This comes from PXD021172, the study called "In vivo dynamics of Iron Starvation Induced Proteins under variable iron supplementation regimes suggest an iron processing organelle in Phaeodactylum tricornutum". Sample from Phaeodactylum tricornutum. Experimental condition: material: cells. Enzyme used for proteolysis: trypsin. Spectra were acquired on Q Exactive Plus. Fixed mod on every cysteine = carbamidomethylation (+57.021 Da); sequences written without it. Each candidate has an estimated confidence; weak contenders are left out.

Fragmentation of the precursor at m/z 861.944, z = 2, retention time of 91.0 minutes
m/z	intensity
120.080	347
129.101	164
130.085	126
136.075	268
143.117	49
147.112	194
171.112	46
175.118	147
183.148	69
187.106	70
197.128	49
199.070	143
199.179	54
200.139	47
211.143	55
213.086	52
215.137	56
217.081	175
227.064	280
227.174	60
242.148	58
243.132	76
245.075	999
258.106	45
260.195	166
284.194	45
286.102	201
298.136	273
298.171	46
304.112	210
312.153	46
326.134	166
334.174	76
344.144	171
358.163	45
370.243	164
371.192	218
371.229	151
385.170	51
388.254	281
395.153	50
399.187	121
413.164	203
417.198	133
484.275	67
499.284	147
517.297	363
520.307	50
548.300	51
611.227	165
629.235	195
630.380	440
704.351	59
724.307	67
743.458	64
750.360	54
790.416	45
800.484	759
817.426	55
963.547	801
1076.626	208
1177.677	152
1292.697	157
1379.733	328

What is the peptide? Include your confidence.
EDVSDTLYGILEQLK
Match probability: 0.99

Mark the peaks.
b2 = 245.075 | y8 = 963.547 | y7 = 800.484 | y5 = 630.380 | y4 = 517.297 | y12 = 1379.733 | y3 = 388.254 | b2-H2O = 227.064 | imm(Y) = 136.075 | internal LEQ = 371.192 | internal SDT = 304.112 | y9 = 1076.626 | b4-H2O = 413.164 | internal SDT-H2O = 286.102 | b6-H2O = 629.235 | y1 = 147.112 | a2 = 217.081 | b3 = 344.144 | y2 = 260.195 | b3-H2O = 326.134 | y1-H2O = 129.101 | y3-H2O = 370.243 | y11 = 1292.697 | y10 = 1177.677 | y3-NH3 = 371.229 | y4-H2O = 499.284 | internal SDTL = 417.198 | y1-NH3 = 130.085 | internal LYG = 334.174 | internal LE = 243.132 | internal VS = 187.106 | internal ILEQ = 484.275 | y6 = 743.458 | internal IL = 227.174 | internal QL = 242.148 | internal TL = 215.137 | internal IL-CO = 199.179 | internal TL-H2O = 197.128 | internal GI-CO = 143.117 | internal GI = 171.112 | internal EQ = 258.106 | internal GIL = 284.194

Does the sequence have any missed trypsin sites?
Count: 0.